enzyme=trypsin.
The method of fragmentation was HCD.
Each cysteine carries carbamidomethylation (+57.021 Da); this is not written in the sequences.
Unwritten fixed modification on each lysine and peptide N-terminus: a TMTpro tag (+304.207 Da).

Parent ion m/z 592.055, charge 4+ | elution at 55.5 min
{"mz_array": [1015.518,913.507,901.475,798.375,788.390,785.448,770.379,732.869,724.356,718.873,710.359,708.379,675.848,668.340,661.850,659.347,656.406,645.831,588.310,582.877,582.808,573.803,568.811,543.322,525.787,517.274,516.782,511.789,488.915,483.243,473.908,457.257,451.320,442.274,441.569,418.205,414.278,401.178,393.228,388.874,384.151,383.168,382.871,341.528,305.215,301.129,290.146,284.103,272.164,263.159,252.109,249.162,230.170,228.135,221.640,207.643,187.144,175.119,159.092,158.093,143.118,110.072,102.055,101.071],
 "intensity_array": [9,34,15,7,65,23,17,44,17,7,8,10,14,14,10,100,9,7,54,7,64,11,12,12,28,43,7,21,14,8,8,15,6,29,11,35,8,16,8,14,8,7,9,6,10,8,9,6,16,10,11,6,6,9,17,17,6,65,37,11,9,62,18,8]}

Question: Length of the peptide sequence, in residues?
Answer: The peptide is 17 residues long.

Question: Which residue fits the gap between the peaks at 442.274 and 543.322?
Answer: They sit 101.048 apart, and that matches threonine (T) (residue mass 101.048).

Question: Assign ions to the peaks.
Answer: 101.071 [Q immonium] | 102.055 [E immonium] | 110.072 [H immonium] | 158.093 [y(1)-NH3] | 159.092 [W immonium] | 175.119 [y(1)] | 221.640 [b(1)^2] | 228.135 [internal NI] | 252.109 [internal HN] | 263.159 [b(2)-H2O^2] | 272.164 [b(2)^2] | 290.146 [y(2)] | 301.129 [internal NW] | 305.215 [tag ion] | 388.874 [b(7)^3] | 393.228 [b(4)^2] | 401.178 [y(3)-NH3] | 414.278 [a(1)] | 418.205 [y(3)] | 442.274 [b(1)] | 457.257 [b(5)^2] | 488.915 [b(9)^3] | 516.782 [b(6)-H2O^2] | 517.274 [y(4)] | 525.787 [b(6)^2] | 543.322 [b(2)] | 573.803 [b(7)-H2O^2] | 582.808 [b(7)^2] | 588.310 [y(5)] | 656.406 [b(3)] | 659.347 [y(6)] | 675.848 [b(8)^2] | 724.356 [b(9)-NH3^2] | 732.869 [b(9)^2] | 770.379 [y(7)-H2O] | 785.448 [b(4)] | 788.390 [y(7)] | 901.475 [y(8)] | 913.507 [b(5)] | 1015.518 [y(9)]

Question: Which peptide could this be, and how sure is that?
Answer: HTLEQHNWNIEAAVQDR (99%)

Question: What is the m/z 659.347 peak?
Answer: That peak, m/z 659.347, is y(6): the last 6 residues (AAVQDR), charge 1+.